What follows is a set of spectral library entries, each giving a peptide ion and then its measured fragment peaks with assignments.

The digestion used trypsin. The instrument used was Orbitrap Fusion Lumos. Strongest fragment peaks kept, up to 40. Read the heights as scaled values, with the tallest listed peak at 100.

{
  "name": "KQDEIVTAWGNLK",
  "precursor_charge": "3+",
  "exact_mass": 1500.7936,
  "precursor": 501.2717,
  "x": [129.1021, 136.0756, 145.0972, 147.1127, 159.0917, 173.0921, 175.1190, 201.1235, 211.1078, 217.1370, 228.1345, 260.1972, 300.6614, 331.6852, 358.1538, 364.2401, 372.1885, 373.1359, 374.2408, 429.2457, 431.2618, 443.2433, 483.2208, 517.3340, 586.3199, 596.3043, 600.3105, 614.3148, 617.3414, 662.3625, 688.3780, 713.3830, 727.4713, 756.4604, 775.4439, 784.4916, 789.4250, 796.4191, 886.4758, 899.5183],
  "intensity": [23, 13, 19, 17, 36, 11, 9, 10, 12, 28, 49, 12, 12, 10, 26, 10, 10, 12, 10, 36, 60, 10, 9, 10, 19, 12, 10, 100, 94, 90, 49, 28, 11, 16, 68, 9, 73, 16, 13, 10],
  "ion": ["y1-H2O", "", "internal-TA-CO", "y1", "imm. W", "internal-TA", "", "internal-VT", "", "", "internal-NL", "y2", "y5-NH3 2+", "", "internal-WGN", "", "b3", "internal-QDE", "y3", "", "y4", "", "b4-H2O", "", "a5", "b5-H2O", "y5-NH3", "b5", "y5", "", "y6", "b6", "", "", "", "", "y7", "b7-H2O", "", ""]
}
Estimated confidence: 99%

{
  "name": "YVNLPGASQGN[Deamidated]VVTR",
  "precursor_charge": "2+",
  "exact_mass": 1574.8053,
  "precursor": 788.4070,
  "x": [136.0757, 147.1127, 155.0811, 175.1188, 183.1128, 199.1805, 200.1392, 201.1231, 204.1341, 212.1028, 214.1188, 217.0817, 226.1187, 227.1754, 228.1347, 232.1113, 233.1653, 235.1443, 261.1585, 263.1394, 276.1655, 303.2056, 375.2374, 377.1821, 377.2358, 462.2697, 474.3039, 543.7817, 613.2550, 646.3464, 774.4068, 854.4692, 861.4442, 932.4799, 989.4985, 1068.5353, 1069.5333, 1086.5524, 1199.6278, 1313.6732],
  "intensity": [22, 4, 3, 10, 3, 6, 8, 2, 4, 2, 4, 3, 3, 3, 4, 3, 5, 24, 2, 23, 2, 2, 3, 42, 2, 3, 9, 14, 3, 4, 3, 3, 7, 5, 13, 3, 6, 100, 4, 6],
  "ion": ["imm. Y", "", "internal-PG", "y1", "internal-VT-H2O", "", "internal-NL-CO", "internal-VT", "", "", "internal-VN", "", "internal-PGA", "", "internal-NL", "", "", "a2", "", "b2", "y2", "", "y3", "b3", "", "", "y4", "y11 2+", "", "y6", "y7", "", "y8", "y9", "y10", "y11-H2O", "y11-NH3", "y11", "y12", "y13"]
}
Estimated confidence: 98%

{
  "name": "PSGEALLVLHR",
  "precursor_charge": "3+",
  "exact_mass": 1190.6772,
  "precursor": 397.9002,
  "x": [110.0706, 120.0802, 129.1016, 130.0856, 136.0750, 143.1171, 147.1122, 157.0961, 158.0920, 159.0910, 175.1183, 176.1063, 183.1486, 185.0912, 185.1278, 185.1641, 219.1487, 221.1277, 247.1433, 251.1497, 258.1082, 286.1502, 288.1352, 295.1505, 312.1774, 345.1399, 360.2258, 371.1558, 402.1798, 425.2617, 442.1929, 450.2459, 524.3306, 527.2821, 546.3037, 549.3146, 555.2782, 637.4156, 647.3521, 648.3765],
  "intensity": [28, 100, 25, 10, 12, 5, 15, 7, 6, 8, 43, 8, 6, 8, 6, 10, 31, 8, 8, 10, 6, 6, 5, 7, 16, 6, 5, 10, 5, 30, 19, 13, 26, 11, 8, 46, 11, 16, 11, 11],
  "ion": ["imm. H", "", "", "", "", "", "", "a2", "y1-NH3", "", "y1", "", "", "b2", "", "", "", "", "", "", "internal-GEA", "", "", "y2-NH3", "y2", "internal-SGEA", "", "b4", "", "y3", "b5", "", "y4", "a6", "", "", "b6", "y5", "", ""]
}
Estimated confidence: 99%

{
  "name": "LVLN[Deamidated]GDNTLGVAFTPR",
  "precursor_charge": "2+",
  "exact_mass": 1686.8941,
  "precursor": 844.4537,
  "x": [147.1120, 159.0911, 169.1328, 173.1279, 175.1183, 183.1129, 185.1641, 187.1430, 199.1797, 201.1225, 204.0860, 213.1590, 215.1384, 228.1339, 229.1178, 240.1342, 255.1441, 272.1709, 286.1754, 326.2436, 341.2204, 373.2180, 520.2868, 591.3226, 598.2458, 599.2358, 690.3880, 747.4126, 860.4969, 907.4813, 961.5406, 1058.5630, 1075.5836, 1190.6035, 1191.6050, 1230.5988, 1247.6318, 1345.6426, 1362.6592, 1475.7397],
  "intensity": [17, 11, 10, 23, 24, 9, 100, 13, 10, 23, 20, 98, 20, 15, 13, 9, 17, 27, 12, 13, 9, 19, 14, 57, 8, 10, 15, 87, 45, 12, 26, 8, 32, 9, 12, 13, 44, 12, 66, 43],
  "ion": ["", "", "", "", "y1", "", "a2", "internal-TL-CO", "", "internal-LN[Deamidated]-CO", "", "b2", "internal-TL", "internal-GVA", "internal-LN[Deamidated]", "", "y2-NH3", "y2", "", "b3", "", "y3", "y4", "y5", "", "", "y6", "y7", "y8", "", "y9", "y10-NH3", "y10", "y11", "y11 M+1", "y12-NH3", "y12", "y13-NH3", "y13", "y14"]
}
Estimated confidence: 99%